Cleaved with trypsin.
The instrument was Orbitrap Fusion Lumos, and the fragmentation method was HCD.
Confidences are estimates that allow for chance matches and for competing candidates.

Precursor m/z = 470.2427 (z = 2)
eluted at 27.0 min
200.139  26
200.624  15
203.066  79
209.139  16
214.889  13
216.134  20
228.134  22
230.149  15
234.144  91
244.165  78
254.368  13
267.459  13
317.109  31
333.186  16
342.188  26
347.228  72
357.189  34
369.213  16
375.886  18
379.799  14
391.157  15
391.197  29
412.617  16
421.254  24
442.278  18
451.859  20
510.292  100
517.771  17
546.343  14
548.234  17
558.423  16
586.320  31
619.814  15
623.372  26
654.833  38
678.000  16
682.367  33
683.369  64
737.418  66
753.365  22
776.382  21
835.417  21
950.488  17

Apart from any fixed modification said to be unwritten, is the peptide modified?
No, nothing to report.

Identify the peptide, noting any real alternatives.
* SDNIYISK (almost certain)

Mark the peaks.
  200.139 NI-CO internal
  203.066 b2
  216.134 y2-H2O
  228.134 NI internal
  234.144 y2
  317.109 b3
  347.228 y3
  369.213 y6++
  391.197 NIY internal
  510.292 y4
  623.372 y5
  737.418 y6
  835.417 y7-NH3

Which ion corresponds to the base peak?
The signal at m/z 510.292 is annotated y4: the last 4 residues (YISK), charge 1+.